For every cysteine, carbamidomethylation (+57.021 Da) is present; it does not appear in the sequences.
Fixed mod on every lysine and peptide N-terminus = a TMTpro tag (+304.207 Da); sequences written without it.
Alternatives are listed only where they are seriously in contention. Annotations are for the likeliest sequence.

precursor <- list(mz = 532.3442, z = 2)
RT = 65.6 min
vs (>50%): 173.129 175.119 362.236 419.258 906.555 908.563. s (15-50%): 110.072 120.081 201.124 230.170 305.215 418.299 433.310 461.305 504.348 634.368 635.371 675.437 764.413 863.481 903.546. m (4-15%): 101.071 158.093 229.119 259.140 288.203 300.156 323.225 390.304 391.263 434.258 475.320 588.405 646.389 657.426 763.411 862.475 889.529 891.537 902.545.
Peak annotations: y1-NH3 (158.093), y1 (175.119), y2-NH3 (259.140), cleaved tag (305.215), a1 (390.304), b1 (418.299), b2 (475.320), b3 (588.405), y6 (646.389), b4-H2O (657.426), b4 (675.437)
Matches:
#1 LGISLTR (50%)
#2 IGISLTR (50%)
I/L variants: identical fragment masses.
Neutral mass: 1062.674 Da

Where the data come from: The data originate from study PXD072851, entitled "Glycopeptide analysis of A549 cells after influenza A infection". Sample details: organism: Homo sapiens; influenza A virus; strain: A549; material: cells; fraction: F13. The peptides come from proteins digested with trypsin. Fragmented using HCD.